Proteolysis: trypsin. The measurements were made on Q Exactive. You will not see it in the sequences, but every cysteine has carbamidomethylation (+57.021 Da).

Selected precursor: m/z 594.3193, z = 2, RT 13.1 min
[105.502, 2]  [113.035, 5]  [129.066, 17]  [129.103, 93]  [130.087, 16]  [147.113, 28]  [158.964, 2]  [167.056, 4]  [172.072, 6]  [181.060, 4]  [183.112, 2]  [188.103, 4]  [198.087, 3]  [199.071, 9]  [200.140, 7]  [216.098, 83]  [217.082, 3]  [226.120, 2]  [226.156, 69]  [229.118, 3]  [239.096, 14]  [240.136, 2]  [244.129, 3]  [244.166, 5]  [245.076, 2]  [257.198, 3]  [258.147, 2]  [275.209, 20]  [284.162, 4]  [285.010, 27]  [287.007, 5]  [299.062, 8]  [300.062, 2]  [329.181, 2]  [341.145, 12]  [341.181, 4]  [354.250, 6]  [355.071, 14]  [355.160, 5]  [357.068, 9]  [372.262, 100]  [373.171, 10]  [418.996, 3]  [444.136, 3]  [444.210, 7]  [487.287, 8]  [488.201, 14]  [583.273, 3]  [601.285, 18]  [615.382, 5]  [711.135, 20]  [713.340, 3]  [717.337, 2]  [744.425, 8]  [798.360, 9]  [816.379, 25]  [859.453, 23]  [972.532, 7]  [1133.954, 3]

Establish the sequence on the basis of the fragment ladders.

For the precursor at m/z 594.3193 in charge state 2+, the neutral mass is 1186.624 Da.

Beginning at water plus a proton (19.018), read the y ions from the C-terminus:
y1 147.113: +128.095 = K
y2 275.209: +128.096 = K
y3 372.262: +97.053 = P
y4 487.287: +115.025 = D
y5 615.382: +128.095 = K
y6 744.425: +129.043 = E
y7 859.453: +115.028 = D
y8 972.532: +113.079 = L/I
How far from the last y ion to MH+? 215.10 = tentatively N + T, or Q + S, order unknown

b series | from N-terminus | start H+ (1.007):
b2 216.098: +215.091 = tentatively N + T, or Q + S, order unknown
b3 329.181: +113.083 = L/I
b4 444.210: +115.029 = D
b(n) 816.379: +372.169 = a mass that would fit W + W
Taking water and the last b ion from MH+ leaves 353.24 = an unassigned stretch

Putting the steps together: [gap 215.091]LDEKDPKK. This is not a full sequence. Read L as L or I.

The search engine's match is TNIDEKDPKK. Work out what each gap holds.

215.091: TN, 215.091 by calculation
Whole peptide: calculated 1186.619 Da, measured 1186.624.

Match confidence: 99%
Peaks accounted for:
y1-18	129.103
y1-17	130.087
y1	147.113
a2	188.103
b2-18	198.087
b2-17	199.071
b2	216.098
int DE-28	217.082
int PK	226.156
int ID	229.118
int EK-18	240.136
int KD	244.129
int DE	245.076
y2-18	257.198
int EK	258.147
y2	275.209
b3	329.181
int KDP	341.181
y3-18	354.250
int DEK-18	355.160
y3	372.262
int DEK	373.171
b4	444.210
y4	487.287
int DEKD	488.201
y5	615.382
y6	744.425
b7-18	798.360
b7	816.379
y7	859.453
y8	972.532